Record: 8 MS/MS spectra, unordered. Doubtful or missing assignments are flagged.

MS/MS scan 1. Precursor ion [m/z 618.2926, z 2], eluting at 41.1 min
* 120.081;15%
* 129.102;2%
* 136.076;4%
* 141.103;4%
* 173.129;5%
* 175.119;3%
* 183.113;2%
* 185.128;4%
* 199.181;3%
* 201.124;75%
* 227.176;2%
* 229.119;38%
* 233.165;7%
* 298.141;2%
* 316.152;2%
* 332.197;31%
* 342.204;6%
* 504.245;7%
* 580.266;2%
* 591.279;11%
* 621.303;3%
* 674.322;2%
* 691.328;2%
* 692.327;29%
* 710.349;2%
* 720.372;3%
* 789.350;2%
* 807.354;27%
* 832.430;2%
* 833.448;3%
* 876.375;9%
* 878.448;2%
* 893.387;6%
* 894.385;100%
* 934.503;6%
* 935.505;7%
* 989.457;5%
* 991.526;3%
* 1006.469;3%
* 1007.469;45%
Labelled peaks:
185.128  y1 +R(+10)
332.197  y2 +F
504.245  y4 +GD
591.279  y5 +S
692.327  y6 +T
807.354  y7 +D
894.385  y8 +S
1007.469  y9 +I
229.119  b2 +DI
342.204  b3 +I
674.322  y6-H2O
876.375  y8-H2O
989.457  y9-H2O
201.124  a2
199.181  internal II-CO
227.176  internal II
298.141  internal ISD-H2O
316.152  internal ISD
120.081  F immonium
Assignment: DIISDTSGDFR(+10)
Conf.: 99%
Mods: a heavy SILAC label on R11
Chemical formula: C45[13C]6H80N10[15N]4O21

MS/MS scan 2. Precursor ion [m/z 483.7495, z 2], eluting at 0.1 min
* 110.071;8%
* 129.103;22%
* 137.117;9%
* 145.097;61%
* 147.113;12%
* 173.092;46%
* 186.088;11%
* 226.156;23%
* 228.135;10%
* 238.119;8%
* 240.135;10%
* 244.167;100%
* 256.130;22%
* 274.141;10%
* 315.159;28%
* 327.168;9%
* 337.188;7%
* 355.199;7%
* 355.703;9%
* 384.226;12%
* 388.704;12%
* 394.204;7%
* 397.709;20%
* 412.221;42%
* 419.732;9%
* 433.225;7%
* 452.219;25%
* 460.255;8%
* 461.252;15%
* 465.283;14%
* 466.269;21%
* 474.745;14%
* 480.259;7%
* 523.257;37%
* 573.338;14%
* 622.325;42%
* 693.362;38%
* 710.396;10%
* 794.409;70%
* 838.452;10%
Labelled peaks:
315.159  y2 +C(cam)K(+8)
452.219  y3 +H
523.257  y4 +A
622.325  y5 +V
693.362  y6 +A
794.409  y7 +T
397.709  y7(2+)
433.225  y8(2+) +A
173.092  b2 +TA
274.141  b3 +T
137.117  y1-H2O
388.704  y7-H2O(2+)
256.130  b3-H2O
327.168  b4-H2O
145.097  a2
474.745  parent-H2O(2+)
110.071  H immonium
Assignment: TATAVAHC(cam)K(+8)
Conf.: 99%
Mods: carbamidomethylation on C8 and a heavy SILAC label on K9
Chemical formula: C33[13C]6H67N11[15N]2O13S
Taxon: Homo sapiens

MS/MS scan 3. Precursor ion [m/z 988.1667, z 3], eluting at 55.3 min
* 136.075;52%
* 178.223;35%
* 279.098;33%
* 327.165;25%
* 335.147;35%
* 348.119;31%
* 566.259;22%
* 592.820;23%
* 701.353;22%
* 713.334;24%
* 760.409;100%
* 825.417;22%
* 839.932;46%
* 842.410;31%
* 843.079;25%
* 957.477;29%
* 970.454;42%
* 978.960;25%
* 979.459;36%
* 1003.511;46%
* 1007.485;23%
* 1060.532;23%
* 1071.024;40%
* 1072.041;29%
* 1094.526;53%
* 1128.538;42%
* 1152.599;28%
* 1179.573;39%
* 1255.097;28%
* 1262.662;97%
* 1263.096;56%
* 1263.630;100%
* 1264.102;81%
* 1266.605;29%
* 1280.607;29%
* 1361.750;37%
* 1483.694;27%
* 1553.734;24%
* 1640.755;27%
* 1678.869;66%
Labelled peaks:
760.409  y6
1262.662  y11
1678.869  y15
839.932  y15(2+)
1003.511  y18(2+) +PET
1060.532  y19(2+) +N
957.477  b8
566.259  b5-NH3
1266.605  b11-H2O
327.165  internal QPT
136.075  Y immonium
Assignment: QQPTQFINPETPGYVGFANLPNQVHR(+10)
Conf.: 60%
Also possible: another sequence or form - 40%

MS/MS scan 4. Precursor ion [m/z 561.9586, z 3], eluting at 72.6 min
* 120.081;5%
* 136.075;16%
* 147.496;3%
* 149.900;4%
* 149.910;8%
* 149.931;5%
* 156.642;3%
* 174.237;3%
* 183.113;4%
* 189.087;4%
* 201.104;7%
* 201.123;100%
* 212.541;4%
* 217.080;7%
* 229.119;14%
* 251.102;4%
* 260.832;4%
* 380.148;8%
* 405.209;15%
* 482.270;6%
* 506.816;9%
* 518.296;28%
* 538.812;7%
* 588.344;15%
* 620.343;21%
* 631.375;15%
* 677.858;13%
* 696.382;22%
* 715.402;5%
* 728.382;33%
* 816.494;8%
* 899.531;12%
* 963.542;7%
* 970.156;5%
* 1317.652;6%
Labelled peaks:
405.209  y3 +TER
518.296  y4 +L
631.375  y5 +I
816.494  y6 +K(cam)
482.270  y7(2+) +M(ox)
538.812  y8(2+) +L
620.343  y9(2+) +Y
677.858  y10(2+) +D
728.382  y11(2+) +T
229.119  b2 +DL
899.531  y7-CH4SO
506.816  y8-CH4SO(2+)
588.344  y9-CH4SO(2+)
696.382  y11-CH4SO(2+)
201.123  a2
189.087  internal TD-CO
217.080  internal TD
380.148  internal TDY
136.075  Y immonium
Assignment: DLTDYLM(ox)K(cam)ILTER
Conf.: 75%
Also possible: another sequence or form - 25%

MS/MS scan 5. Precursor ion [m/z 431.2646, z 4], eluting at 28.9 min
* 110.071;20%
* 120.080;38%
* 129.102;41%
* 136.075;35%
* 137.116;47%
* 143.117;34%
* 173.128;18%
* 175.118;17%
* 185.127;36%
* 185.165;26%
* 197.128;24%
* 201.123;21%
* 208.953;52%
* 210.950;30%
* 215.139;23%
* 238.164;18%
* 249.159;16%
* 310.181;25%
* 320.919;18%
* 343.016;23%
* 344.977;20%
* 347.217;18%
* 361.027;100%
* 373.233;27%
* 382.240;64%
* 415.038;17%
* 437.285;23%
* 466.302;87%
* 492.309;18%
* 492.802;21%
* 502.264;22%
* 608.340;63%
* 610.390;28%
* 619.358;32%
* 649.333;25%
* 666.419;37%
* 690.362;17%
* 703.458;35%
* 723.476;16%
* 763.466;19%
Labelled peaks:
185.127  y1 +R(+10)
466.302  y4 +PAI
703.458  y6 +TK(+8)
437.285  y8(2+) +GI
608.340  b5
492.309  y9-H2O(2+)
492.802  y9-NH3(2+)
185.165  a2
Assignment: VLR(+10)DNIQGITK(+8)PAIR(+10)
Conf.: 80%
Also possible: another sequence or form - 20%

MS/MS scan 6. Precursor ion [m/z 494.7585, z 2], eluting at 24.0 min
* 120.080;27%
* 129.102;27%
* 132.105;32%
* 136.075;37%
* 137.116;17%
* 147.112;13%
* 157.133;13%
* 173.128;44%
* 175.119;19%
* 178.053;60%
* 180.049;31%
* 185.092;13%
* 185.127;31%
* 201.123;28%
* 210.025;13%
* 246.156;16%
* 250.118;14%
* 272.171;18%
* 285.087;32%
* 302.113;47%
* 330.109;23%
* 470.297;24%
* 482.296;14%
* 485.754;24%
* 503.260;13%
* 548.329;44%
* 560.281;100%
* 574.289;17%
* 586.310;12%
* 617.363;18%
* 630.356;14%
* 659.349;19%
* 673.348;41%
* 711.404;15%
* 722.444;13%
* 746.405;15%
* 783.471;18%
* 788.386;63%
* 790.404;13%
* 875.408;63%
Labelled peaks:
185.127  y1 +R(+10)
470.297  y4 +SVV
617.363  y5 +F
746.405  y6 +E
485.754  parent-H2O(2+)
120.080  F immonium
Assignment: QNEFSVVR(+10)
Conf.: 75%
Also possible: another sequence or form - 25%

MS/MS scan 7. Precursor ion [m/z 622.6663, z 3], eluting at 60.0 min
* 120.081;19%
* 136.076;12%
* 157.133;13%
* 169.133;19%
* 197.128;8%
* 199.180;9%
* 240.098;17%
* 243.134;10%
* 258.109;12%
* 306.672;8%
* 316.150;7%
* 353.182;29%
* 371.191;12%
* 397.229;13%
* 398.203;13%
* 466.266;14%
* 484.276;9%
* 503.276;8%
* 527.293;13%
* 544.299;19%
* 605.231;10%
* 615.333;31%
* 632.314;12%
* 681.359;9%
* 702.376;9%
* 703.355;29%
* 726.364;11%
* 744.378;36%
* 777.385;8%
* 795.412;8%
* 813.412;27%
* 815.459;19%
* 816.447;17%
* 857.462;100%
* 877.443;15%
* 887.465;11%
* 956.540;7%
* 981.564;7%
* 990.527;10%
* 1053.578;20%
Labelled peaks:
397.229  y4
544.299  y5 +F
615.333  y6 +A
744.378  y7 +E
857.462  y8 +L
956.540  y9 +V
1053.578  y10 +P
527.293  y10(2+)
258.109  b2 +EQ
371.191  b3 +L
484.276  b4 +L
813.412  b7 +QSN
726.364  y7-H2O
240.098  b2-H2O
353.182  b3-H2O
466.266  b4-H2O
681.359  b6-H2O
169.133  internal PV-CO
197.128  internal PV
243.134  internal LE
398.203  internal SNPV
120.081  F immonium
Assignment: EQLLQSNPVLEAFGNAK(+8)
Conf.: 99%
Mods: a heavy SILAC label on K17
Chemical formula: C76[13C]6H132N20[15N]2O27

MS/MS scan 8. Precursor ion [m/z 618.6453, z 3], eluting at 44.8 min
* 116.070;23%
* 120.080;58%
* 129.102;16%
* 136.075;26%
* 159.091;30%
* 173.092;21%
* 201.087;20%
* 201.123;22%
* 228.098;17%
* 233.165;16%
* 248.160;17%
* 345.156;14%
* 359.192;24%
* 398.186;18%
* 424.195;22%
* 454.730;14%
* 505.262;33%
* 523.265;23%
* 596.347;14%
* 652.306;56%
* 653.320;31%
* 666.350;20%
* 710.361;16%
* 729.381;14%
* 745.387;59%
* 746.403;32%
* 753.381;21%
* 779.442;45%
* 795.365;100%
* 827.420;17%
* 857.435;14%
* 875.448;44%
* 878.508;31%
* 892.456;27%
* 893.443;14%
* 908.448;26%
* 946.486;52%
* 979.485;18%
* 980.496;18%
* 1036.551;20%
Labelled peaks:
248.160  y2 +TK
505.262  y4 +EQ
746.403  y6 +QL
875.448  y7 +E
946.486  y8 +A
424.195  b4
523.265  b5 +V
652.306  b6 +E
795.365  b7 +E(me)
398.186  b7(2+)
908.448  b8 +L
454.730  b8(2+)
979.485  b9 +A
129.102  y1-H2O
116.070  y2-NH3(2+)
359.192  y3-NH3
729.381  y6-NH3
857.435  y7-H2O
173.092  internal AE-CO
201.087  internal AE
980.496  b9 iso1
Assignment: HSQAVEE(me)LAEQLEQTK
Conf.: 90%
Mods: methylation on E7
Chemical formula: C78H128N22O30
Taxon: Homo sapiens

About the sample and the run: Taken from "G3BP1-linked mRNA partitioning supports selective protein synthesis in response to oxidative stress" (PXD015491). Taxonomy: Homo sapiens. Experimental condition: strain: PC-3; material: cells; extract: streptavidin pull-down of APEX-biotinylated proteins; silac mix: light empty-vector APEX control and heavy APEX-G3BP1. Protein digestion was performed with trypsin. The spectra come from Orbitrap Fusion Lumos, and fragmentation was by HCD.